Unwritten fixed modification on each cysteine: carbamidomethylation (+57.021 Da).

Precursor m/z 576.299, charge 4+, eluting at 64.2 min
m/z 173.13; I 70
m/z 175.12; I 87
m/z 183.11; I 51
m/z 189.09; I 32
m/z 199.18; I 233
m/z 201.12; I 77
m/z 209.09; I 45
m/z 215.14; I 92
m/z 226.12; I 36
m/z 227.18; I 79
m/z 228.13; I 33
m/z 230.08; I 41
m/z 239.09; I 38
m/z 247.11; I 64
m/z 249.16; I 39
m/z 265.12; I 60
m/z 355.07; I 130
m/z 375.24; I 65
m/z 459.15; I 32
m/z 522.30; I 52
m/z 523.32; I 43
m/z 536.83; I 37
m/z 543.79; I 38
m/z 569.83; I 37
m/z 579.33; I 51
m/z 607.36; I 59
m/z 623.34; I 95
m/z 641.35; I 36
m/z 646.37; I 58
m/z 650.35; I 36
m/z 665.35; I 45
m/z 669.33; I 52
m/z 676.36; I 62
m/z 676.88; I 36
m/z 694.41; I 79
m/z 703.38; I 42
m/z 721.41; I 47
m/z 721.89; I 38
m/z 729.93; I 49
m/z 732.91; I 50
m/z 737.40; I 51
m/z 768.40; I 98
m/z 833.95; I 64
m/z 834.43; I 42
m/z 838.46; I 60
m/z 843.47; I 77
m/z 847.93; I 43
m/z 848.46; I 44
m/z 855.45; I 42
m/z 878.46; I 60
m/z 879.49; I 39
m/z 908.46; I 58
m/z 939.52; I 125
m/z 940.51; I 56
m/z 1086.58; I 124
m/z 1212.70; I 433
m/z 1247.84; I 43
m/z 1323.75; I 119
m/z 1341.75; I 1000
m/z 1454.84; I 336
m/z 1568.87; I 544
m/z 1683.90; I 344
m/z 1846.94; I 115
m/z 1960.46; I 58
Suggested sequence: LNKFNQDLNEFTSKFDTLK
How sure: 90%
Not ruled out: none
PTMs: none; Molecular formula: C104H160N26O33; Share of listed intensity explained: 9%; Backbone bonds with an ion: 6 of 18; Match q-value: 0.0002; From protein: Protein transport protein BOS1 (CAALFM_C102510WA, Q5AIB3); Position in protein: 71-89; Neutral mass: 2301.167 Da
Peak annotations:
y5 623.34
y7 838.46
y8 939.52
y9 1086.58
y9++ 543.79
y12++ 721.89
b2 228.13
y14-H2O++ 834.43

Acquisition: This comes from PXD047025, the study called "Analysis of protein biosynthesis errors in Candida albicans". Organism: Candida albicans. The digesting enzyme was trypsin. Recorded on Q Exactive.